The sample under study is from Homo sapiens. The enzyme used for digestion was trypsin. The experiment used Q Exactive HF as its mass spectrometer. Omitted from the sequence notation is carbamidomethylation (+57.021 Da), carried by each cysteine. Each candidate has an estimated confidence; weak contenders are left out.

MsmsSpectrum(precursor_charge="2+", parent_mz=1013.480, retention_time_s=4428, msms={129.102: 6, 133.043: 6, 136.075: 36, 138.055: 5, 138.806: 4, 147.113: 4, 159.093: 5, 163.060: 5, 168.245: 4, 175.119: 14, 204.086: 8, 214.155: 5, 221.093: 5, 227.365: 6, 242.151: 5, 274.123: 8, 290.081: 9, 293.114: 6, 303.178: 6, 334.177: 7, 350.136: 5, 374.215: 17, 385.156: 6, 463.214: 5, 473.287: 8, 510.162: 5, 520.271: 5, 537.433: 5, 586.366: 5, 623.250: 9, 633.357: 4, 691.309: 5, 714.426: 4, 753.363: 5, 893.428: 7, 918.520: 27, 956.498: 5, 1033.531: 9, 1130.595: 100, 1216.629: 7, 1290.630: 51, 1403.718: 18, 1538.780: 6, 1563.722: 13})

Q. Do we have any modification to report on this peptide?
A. No, nothing to report.

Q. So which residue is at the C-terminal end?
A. That is arginine (R).

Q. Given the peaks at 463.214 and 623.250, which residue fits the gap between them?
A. Difference 160.036, in line with cysteine (C) with carbamidomethylation (residue mass 160.031).

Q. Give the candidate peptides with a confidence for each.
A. {"IGYECLCPDGFQLVAQR": "secure, 99%"}

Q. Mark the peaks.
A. 175.119 = y1, 303.178 = y2, 374.215 = y3, 473.287 = y4, 586.366 = y5, 714.426 = y6, 918.520 = y8, 1033.531 = y9, 1130.595 = y10, 1290.630 = y11, 1403.718 = y12, 1563.722 = y13, 334.177 = b3, 463.214 = b4, 623.250 = b5, 214.155 = int. QL-CO, 221.093 = int. GY, 242.151 = int. QL, 274.123 = int. CL, 290.081 = int. EC, 293.114 = int. YE, 350.136 = int. GYE, 510.162 = int. GYEC, 133.043 = immonium C(cam), 136.075 = immonium Y

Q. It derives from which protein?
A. Low-density lipoprotein receptor (LDLR, P01130), residues 334 to 350.

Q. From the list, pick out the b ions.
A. b3, b4 and b5.

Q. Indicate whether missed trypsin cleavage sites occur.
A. None present.

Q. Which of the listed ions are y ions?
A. y1, y2, y3, y4, y5, y6, y8, y9, y10, y11, y12 and y13.